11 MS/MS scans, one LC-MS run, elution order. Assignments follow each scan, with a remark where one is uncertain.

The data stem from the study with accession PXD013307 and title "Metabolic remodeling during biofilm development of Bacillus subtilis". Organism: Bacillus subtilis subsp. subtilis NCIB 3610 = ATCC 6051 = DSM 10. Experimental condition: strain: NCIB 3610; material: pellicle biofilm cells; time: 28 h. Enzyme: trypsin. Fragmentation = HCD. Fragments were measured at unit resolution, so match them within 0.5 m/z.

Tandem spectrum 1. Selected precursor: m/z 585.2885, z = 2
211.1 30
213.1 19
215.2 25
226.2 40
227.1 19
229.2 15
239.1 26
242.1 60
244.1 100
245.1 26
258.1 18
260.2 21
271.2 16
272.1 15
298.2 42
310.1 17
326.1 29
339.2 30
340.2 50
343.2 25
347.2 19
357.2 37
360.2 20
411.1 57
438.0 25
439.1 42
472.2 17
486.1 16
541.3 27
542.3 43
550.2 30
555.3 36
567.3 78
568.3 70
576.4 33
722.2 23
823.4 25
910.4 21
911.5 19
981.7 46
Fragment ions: 244.1 [y2 +PK]; 343.2 [y3 +V]; 472.2 [y4 +E]; 722.2 [y6 +SY]; 823.4 [y7 +T]; 910.4 [y8 +S]; 981.7 [y9 +A]; 542.3 [y10^2 +T]; 260.2 [b3 +STA]; 347.2 [b4 +S]; 226.2 [y2-H2O]; 326.1 [y3-NH3]; 242.1 [b3-H2O]; 576.4 [precursor-H2O^2]
Putative peptide: STASTSYEVPK (high, 99%)
Modified residues: none
Theoretical neutral mass: 1168.5612 Da
Explained intensity: 38%
Cleavages seen: 8 of 10
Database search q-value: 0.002

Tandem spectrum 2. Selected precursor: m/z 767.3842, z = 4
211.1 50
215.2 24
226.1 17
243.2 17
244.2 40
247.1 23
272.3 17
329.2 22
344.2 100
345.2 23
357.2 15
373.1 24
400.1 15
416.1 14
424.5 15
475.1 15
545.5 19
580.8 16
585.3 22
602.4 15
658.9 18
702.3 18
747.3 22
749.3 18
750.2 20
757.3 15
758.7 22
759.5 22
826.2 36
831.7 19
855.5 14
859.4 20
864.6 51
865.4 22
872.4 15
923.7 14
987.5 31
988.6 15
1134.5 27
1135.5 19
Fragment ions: 247.1 [y2 +LD]; 344.2 [y3 +P]; 475.1 [y4 +M]; 750.2 [b7]; 545.5 [b10^2 +NPQ]; 602.4 [b12^2 +GG]; 658.9 [b13^2 +I]; 702.3 [b14^2 +S]; 757.3 [y7-H2O]; 864.6 [b8 or b25^3]; 923.7 [b18^2 or y17-H2O^2]
Putative peptide: HSKPTQANPQGGISNQEAPIHVSNVMPLD (fairly high, 90%)
Modified residues: none
Theoretical neutral mass: 3065.4989 Da
Explained intensity: 33%
Cleavages seen: 8 of 28
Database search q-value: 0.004

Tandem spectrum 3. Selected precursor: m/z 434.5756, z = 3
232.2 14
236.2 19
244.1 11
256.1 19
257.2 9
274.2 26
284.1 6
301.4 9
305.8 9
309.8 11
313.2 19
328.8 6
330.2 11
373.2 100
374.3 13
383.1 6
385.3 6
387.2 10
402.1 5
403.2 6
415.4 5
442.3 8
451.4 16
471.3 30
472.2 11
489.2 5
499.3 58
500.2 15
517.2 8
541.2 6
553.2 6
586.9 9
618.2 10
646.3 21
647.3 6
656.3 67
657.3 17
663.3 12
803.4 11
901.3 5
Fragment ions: 274.2 [y2 +VR]; 373.2 [y3 +V]; 541.2 [y5 +S(-18.01)V]; 656.3 [y6 +D]; 328.8 [y6^2]; 803.4 [y7 +F]; 402.1 [y7^2]; 256.1 [b2 +RV]; 313.2 [b3 +G]; 499.3 [b4 +W]; 646.3 [b5 +F]; 471.3 [a4]; 374.3 [y3 M+1]; 500.2 [b4 M+1]; 647.3 [b5 M+1]; 657.3 [y6 M+1]
Putative peptide: RVGWFDS(-18.01)VVVR (medium, 65%) or RVGWFD(-18.01)SVVVR (very low, 25%)
Localization is not certain.

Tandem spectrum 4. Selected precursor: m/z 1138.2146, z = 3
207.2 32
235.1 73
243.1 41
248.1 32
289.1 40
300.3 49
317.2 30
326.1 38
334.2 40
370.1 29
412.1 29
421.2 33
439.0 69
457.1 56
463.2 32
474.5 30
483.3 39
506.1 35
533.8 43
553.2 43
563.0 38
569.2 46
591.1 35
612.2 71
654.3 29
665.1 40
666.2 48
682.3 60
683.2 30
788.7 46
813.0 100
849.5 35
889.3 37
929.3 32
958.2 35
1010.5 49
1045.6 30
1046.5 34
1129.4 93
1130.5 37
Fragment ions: 248.1 [y2 +TK]; 1010.5 [y8]; 370.1 [b3 +KQI]; 483.3 [b4 +I]; 612.2 [b5 +E]; 591.1 [b11^2]
Putative peptide: KQIIEPETSGPLFESMPSSETIC(+57.02)QC(+57.02)NTVTK picked at isotope +1 (low, 60%) or none of these (low, 40%)

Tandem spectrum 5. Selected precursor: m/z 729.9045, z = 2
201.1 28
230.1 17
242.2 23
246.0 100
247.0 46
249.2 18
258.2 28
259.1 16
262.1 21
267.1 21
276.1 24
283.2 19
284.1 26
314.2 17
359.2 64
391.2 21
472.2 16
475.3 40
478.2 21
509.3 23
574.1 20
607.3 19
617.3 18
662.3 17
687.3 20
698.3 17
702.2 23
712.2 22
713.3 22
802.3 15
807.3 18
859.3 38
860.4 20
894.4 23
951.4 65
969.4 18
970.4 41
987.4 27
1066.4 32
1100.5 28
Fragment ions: 475.3 [y5]; 574.1 [y6 +V]; 687.3 [y7 +L]; 802.3 [y8 +N(+0.98)]; 859.3 [y9 +G]; 987.4 [y10 +Q]; 1100.5 [y11 +I]; 607.3 [y12^2 +I]; 246.0 [b2 +MN]; 359.2 [b3 +I]; 472.2 [b4 +I]; 242.2 [y2-H2O]; 969.4 [y10-H2O]; 970.4 [y10-NH3]; 860.4 [y9 M+1]
Putative peptide: MNIIQGN(+0.98)LVGTGLK (high, 98%)
Modified residues: deamidation on N7
Theoretical neutral mass: 1457.7912 Da
Explained intensity: 45%
Cleavages seen: 8 of 13
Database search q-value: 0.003

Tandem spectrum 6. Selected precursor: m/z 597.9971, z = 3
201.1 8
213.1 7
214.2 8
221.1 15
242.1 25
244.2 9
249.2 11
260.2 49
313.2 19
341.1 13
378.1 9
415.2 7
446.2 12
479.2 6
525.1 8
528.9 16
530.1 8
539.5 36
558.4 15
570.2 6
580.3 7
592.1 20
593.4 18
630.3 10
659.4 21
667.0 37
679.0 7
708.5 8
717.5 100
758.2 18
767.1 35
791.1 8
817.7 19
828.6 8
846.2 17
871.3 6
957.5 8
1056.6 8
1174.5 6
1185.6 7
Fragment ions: none made
Putative peptide: unknown

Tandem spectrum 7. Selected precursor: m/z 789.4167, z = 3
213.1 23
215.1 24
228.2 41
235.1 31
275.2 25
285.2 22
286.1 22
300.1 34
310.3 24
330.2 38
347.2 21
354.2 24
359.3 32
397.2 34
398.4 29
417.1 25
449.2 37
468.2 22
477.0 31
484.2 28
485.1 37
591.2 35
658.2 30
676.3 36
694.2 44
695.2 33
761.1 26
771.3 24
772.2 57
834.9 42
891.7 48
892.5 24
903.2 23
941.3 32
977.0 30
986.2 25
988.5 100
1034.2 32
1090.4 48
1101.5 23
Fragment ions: 310.3 [y2 +YK]; 397.2 [y3 +S]; 484.2 [y4 +S]; 694.2 [y6 +PL]; 834.9 [y14^2]; 891.7 [y15^2 +I]; 1090.4 [y19^2]; 300.1 [b3 +SVL]; 485.1 [b5 +NA]; 468.2 [b5-NH3]; 941.3 [y16^2 or b17^2]; 1101.5 [b20-NH3^2 or b20-H2O^2]
Putative peptide: SVLNAVIGEHQHISWPLSSYK picked at isotope +1 (fairly high, 85%) or none of these (very low, 15%)
Modified residues: none
Theoretical neutral mass: 2364.2226 Da
Explained intensity: 32%
Cleavages seen: 9 of 20
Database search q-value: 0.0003

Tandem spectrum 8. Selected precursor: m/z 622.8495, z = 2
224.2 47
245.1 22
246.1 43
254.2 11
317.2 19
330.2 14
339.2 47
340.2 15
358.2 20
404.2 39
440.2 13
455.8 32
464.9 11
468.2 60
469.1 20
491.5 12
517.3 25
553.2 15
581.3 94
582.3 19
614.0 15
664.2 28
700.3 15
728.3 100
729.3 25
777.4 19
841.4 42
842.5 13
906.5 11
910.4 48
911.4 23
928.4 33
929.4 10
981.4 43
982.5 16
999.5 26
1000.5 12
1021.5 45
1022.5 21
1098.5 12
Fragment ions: 246.1 [y2 +VK]; 317.2 [y3 +A]; 404.2 [y4 +S]; 517.3 [y5 +L]; 664.2 [y6 +F]; 777.4 [y7 +L]; 906.5 [y8 +E]; 339.2 [b3 +QID(-18.01)]; 468.2 [b4 +E]; 581.3 [b5 +L]; 728.3 [b6 +F]; 841.4 [b7 +L]; 928.4 [b8 +S]; 999.5 [b9 +A]; 1098.5 [b10 +V]; 224.2 [b2-H2O]; 910.4 [b8-H2O]; 981.4 [b9-H2O]; 440.2 [a4]; 553.2 [a5]; 700.3 [a6]; 614.0 [precursor-H2O^2]; 469.1 [b4 M+1]; 582.3 [b5 M+1]; 729.3 [b6 M+1]; 842.5 [b7 M+1]; 929.4 [b8 M+1]; 1000.5 [b9 M+1]
Putative peptide: QID(-18.01)ELFLSAVK (low, 45%) or QIDE(-18.01)LFLSAVK (very low, 5%) or none of these (low, 50%)
Localization is not certain.

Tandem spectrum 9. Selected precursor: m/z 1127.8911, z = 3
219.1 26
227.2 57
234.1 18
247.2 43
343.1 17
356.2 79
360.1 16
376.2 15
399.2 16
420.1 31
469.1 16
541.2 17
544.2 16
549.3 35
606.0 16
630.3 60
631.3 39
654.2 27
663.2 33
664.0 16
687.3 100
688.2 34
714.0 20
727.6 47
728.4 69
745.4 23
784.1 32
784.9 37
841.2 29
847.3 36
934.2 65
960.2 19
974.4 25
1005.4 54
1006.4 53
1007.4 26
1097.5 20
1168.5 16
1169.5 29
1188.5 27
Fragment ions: 687.3 [y7]; 847.3 [b7]; 960.2 [b8 +L]; 1097.5 [b9 +H]; 549.3 [b9^2]; 606.0 [b10^2 +I]; 663.2 [b11^2 +D]; 841.2 [b14^2 +ELL]; 934.2 [b16^2 +AD]; 688.2 [y7 M+1]
Putative peptide: MNRDQSDLHIDELLADPFGGNIEIPGSEAVK picked at isotope +1 (fairly high, 85%) or none of these (very low, 15%)
Modified residues: none
Theoretical neutral mass: 3379.6354 Da
Explained intensity: 29%
Cleavages seen: 8 of 30
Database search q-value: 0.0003

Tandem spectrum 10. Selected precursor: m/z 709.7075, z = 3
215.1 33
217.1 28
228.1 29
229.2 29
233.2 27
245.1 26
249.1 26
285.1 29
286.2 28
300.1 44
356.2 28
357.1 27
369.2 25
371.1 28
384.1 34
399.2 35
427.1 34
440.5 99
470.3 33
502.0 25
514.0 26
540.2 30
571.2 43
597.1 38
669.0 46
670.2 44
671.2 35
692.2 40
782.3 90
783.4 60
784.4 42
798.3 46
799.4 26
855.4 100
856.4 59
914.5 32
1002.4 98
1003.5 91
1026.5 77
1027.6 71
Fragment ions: 399.2 [y3 +LE(-18.01)R]; 571.2 [y5 +DG]; 798.3 [y7 +NL]; 855.4 [y8 +G]; 1002.4 [y9 +F]; 502.0 [y9^2]; 356.2 [b3 +AFH]; 427.1 [b4 +A]; 540.2 [b5 +L]; 782.3 [b7 +EL]; 1026.5 [b9 +PF]; 514.0 [b9^2]; 799.4 [y7 M+1]; 856.4 [y8 M+1]
Putative peptide: AFHALELPFVFGNLDGLE(-18.01)R (low, 50%) or AFHALELPFVFGNLD(-18.01)GLER (very low, 35%)
Localization is not certain.

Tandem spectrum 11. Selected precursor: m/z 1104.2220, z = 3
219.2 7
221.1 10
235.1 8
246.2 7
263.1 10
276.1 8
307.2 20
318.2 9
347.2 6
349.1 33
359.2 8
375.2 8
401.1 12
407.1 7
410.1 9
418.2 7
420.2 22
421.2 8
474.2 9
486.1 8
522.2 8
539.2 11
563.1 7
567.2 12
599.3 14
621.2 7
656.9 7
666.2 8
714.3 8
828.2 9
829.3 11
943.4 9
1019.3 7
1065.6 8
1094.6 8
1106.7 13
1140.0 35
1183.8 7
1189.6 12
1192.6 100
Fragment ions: 246.2 [y2 +AR]; 375.2 [y3 +E]; 656.9 [y11^2]; 714.3 [y12^2 +N(+0.98)]; 1019.3 [y18^2]; 1140.0 [y21^2 +GAI]; 1189.6 [y22^2 +V]; 563.1 [b6]; 486.1 [y4-H2O]; 599.3 [y5-H2O]; 359.2 [b4-H2O]; 474.2 [b5-H2O]; 349.1 [a4]
Putative peptide: GFDGDALEEVGAIIALALKN(+0.98)HEDEGKLEEAR (medium, 80%) or none of these (very low, 20%)